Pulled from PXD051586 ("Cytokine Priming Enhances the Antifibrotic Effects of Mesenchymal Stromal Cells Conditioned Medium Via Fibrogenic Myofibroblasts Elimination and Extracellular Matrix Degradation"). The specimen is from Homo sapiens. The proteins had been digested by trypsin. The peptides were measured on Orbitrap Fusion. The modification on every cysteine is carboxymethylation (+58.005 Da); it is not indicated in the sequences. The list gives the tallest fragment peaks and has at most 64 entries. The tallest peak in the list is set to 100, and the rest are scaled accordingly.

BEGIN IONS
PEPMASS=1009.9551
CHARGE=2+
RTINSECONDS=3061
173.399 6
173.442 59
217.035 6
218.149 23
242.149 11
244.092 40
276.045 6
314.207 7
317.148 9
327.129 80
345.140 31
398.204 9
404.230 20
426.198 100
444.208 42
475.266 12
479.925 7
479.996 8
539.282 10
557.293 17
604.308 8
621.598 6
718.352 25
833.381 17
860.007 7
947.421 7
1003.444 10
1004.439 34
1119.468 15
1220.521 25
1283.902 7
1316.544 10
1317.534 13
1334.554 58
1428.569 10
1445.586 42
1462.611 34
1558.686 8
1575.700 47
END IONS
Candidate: DQTVIQNTDGNN(deam)NEAWAK (confidence 85%) / DQTVIQNTDGNNN(deam)EAWAK (confidence 5%)
The site of the modification is ambiguous.
Mods: deamidation on N12 | Calculated monoisotopic mass: 2017.8977 Da | Share of listed intensity explained: 84% | Backbone bonds with an ion: 15 of 17 | Organism: Bos taurus | Observed mass: 2017.896 Da | Order not fixed by the main ion series: D1-Q2, A17-K18
Fragment assignments for the first candidate: 218.149: y2, 242.149: internal IQ, 244.092: b2, 314.207: internal TVI, 317.148: a3, 327.129: b3-H2O, 345.140: b3, 404.230: y3, 426.198: b4-H2O, 444.208: b4, 475.266: y4, 539.282: b5-H2O, 557.293: b5, 604.308: y5, 718.352: y6, 833.381: y7, 947.421: y8, 1004.439: y9, 1119.468: y10, 1220.521: y11, 1316.544: y12-H2O, 1317.534: y12-NH3, 1334.554: y12, 1445.586: y13-NH3, 1462.611: y13, 1558.686: y14-NH3, 1575.700: y14